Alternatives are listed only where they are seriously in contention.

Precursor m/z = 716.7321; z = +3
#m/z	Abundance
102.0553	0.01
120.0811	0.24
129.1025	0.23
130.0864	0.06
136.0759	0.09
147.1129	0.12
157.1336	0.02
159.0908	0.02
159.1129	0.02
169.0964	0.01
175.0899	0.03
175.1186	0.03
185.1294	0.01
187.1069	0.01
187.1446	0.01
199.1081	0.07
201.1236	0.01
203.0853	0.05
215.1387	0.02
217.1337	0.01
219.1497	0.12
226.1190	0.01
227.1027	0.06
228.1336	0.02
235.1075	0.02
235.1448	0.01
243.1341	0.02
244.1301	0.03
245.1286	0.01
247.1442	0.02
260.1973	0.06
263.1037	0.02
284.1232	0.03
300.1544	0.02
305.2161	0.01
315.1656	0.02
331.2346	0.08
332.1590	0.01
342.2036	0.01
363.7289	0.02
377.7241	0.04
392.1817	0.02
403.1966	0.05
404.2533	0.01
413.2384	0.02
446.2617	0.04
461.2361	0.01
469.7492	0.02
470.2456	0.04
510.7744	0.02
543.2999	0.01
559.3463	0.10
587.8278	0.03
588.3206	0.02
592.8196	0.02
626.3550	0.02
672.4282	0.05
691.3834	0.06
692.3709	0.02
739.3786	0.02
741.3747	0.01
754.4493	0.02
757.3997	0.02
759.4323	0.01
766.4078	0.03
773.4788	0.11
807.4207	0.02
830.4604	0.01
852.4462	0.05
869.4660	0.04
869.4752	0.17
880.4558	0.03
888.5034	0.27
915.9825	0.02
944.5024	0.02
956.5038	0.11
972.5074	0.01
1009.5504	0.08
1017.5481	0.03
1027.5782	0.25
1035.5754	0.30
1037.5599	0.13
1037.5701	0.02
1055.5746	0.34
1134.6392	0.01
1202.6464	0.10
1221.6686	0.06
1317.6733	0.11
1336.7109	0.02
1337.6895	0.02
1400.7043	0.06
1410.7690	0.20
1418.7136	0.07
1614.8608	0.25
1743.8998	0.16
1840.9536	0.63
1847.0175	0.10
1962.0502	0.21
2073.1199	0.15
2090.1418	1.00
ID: EKIEEEYQSLVKLIGELK
Reliability: 90%
Modified residues: none; Formula: C97H162N22O32; Precursor error: +0.9 ppm; Matched intensity: 10%; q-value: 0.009; Residues whose order the peaks leave open: E1-K12, G15-E16
Labelled peaks: y1-H2O = 129.1025; y1 = 147.1129; y5 = 559.3463; Y immonium = 136.0759; y1-NH3 = 130.0864; y2 = 260.1973; y6 = 672.4282; y4 = 446.2617; a1 = 102.0553

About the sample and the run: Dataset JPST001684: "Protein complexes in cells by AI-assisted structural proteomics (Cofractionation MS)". Sample origin: Bacillus subtilis subsp. subtilis str. 168. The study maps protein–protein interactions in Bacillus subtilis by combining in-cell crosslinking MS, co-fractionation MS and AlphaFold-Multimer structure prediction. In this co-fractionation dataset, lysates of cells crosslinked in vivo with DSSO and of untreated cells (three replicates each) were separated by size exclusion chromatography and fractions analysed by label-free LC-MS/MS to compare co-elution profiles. Recorded for this sample: strain: 168. Digestion of the proteins employed trypsin. These spectra were measured on Q Exactive.